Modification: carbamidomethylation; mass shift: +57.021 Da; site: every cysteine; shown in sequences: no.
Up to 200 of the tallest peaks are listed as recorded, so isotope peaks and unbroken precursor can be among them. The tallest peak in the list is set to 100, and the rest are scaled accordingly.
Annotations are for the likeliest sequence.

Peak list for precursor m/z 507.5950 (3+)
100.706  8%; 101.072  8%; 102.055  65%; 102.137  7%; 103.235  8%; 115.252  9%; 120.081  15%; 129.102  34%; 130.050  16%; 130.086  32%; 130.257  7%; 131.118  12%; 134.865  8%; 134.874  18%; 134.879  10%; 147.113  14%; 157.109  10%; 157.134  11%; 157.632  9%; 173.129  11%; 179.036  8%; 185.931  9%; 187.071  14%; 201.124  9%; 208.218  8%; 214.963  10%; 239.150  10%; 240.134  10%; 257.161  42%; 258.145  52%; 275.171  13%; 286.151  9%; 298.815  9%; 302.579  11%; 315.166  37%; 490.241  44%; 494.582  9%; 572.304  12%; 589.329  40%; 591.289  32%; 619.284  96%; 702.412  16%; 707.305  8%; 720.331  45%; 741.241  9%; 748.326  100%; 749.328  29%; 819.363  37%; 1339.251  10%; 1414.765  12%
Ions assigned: y1 +K (147.113); y2 +Q (275.171); y5 +NSL (589.329); y6 +L (702.412); b2 +RE (286.151); b4 +FG (490.241); b5 +E (619.284); b6 +E (748.326); b7 +A (819.363); y1-H2O (129.102); y1-NH3 (130.086); y2-H2O (257.161); y2-NH3 (258.145); y5-NH3 (572.304); a5 (591.289); a6 (720.331); SL-CO internal (173.129); GE internal (187.071); SL internal (201.124); LNS internal (315.166); immonium Q (101.072); immonium E (102.055); immonium F (120.081); b6 13C (749.328)
Ranking:
#1 REFGEEALNSLQK | 99%
Elemental formula: C65H105N19O23 | Calculated monoisotopic mass: 1519.7631 Da | Error: +0.1 ppm | Explained intensity: 76% | Bonds covered: 8 of 12 | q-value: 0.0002 | Protein match: ADP-ribose pyrophosphatase, mitochondrial (Nudt9, Q8BVU5) | Position in protein: 229-241 | Organism: Mus musculus | Order not shown by the fragments: R1-E2, F3-G4, N9-L11

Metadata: Sample species: Mus musculus. Enzyme: trypsin. Fragmentation type: HCD.